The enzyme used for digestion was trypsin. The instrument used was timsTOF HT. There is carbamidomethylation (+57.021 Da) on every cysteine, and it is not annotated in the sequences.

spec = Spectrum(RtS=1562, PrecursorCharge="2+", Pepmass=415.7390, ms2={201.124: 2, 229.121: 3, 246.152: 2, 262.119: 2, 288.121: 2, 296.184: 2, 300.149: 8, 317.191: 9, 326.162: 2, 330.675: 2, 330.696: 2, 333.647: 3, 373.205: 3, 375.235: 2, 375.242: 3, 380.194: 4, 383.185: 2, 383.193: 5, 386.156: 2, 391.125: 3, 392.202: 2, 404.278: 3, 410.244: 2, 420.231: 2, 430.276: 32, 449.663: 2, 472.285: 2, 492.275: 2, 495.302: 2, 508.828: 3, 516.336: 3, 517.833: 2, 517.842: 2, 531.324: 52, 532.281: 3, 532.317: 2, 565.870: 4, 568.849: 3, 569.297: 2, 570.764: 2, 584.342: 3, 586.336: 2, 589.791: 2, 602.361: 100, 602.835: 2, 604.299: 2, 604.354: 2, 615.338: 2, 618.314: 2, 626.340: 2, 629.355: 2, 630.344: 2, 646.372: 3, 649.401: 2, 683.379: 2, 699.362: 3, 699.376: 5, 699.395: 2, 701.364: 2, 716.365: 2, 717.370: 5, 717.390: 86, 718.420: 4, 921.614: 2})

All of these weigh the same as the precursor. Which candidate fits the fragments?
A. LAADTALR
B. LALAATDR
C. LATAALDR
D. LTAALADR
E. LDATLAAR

E
Compare the matched b and y ions: 1 for A, 1 for B, 1 for C, 1 for D and 7 for E.

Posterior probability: 99%
Matched peaks:
602.36 y6
717.39 y7
531.32 y5
430.28 y4
317.19 y3
699.38 y7-H2O
383.19 b4-H2O
229.12 b2
584.34 y6-H2O
288.12 internal DAT
246.15 y2
201.12 a2